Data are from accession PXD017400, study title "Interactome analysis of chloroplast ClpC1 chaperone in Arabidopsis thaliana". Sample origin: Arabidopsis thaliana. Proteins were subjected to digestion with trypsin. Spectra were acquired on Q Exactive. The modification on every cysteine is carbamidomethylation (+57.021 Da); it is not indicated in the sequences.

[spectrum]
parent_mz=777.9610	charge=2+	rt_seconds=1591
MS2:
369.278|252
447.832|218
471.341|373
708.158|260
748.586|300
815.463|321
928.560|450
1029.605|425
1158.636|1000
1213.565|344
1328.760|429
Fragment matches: 471.34 y4 | 815.46 y7 | 928.56 y8 | 1029.61 y9 | 1158.64 y10 | 1328.76 y12
Shortlist: {"LLAVETLTENPKVK": "highly likely"}
Molecular formula: C70H123N17O22 | Calculated mass: 1553.9029 Da | Share of listed intensity explained: 69% | Observed mass: 1553.907 Da | Peptide ends: one end was not made by the enzyme